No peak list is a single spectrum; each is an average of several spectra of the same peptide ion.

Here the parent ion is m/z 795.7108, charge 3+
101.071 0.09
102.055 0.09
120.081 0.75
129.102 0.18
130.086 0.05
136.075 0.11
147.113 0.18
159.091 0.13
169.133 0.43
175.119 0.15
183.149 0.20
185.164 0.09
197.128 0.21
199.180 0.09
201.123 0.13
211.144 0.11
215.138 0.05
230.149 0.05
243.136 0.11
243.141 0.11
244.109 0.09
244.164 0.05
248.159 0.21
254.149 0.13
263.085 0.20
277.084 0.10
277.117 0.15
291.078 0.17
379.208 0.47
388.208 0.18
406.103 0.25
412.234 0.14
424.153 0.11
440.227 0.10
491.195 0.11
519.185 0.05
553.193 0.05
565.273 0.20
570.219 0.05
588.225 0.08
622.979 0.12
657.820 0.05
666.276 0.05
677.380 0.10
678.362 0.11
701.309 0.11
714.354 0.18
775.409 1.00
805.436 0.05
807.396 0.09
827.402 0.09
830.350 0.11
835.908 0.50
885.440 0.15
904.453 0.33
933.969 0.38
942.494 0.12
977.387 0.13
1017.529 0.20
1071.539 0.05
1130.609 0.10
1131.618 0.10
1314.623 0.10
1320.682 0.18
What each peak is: y1 +K (147.113); y2 +T (248.159); y6 (677.380); y7 +Q (805.436); y8 +H (942.494); y11^2 +DQE (657.820); y12^2 +L (714.354); y13^2 +W (807.396); y14^2 +G (835.908); y15^2 +V (885.440); y16^2 +P (933.969); b2 +C(pyrocam)F (291.078); b3 +D (406.103); b4 +L (519.185); y1-H2O (129.102); y1-NH3 (130.086); y2-H2O (230.149); y14-NH3^2 (827.402); a2 (263.085); a4 (491.195); PVG internal (254.149); PVGW internal (440.227); imm. Q (101.071); imm. E (102.055); imm. F (120.081); imm. W (159.091)
Likeliest peptide: C(pyrocam)FDLPVGWLDQEHQTTNITK (confidence 99%)
Modified residues: cyclised carbamidomethylation on C1; Matched intensity: 42%; Source protein: Prophage repressor CohE (cohE, P75974); Protein positions: 59-78; Species: Escherichia coli

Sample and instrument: Organism: Escherichia coli. Precursors were fragmented using HCD.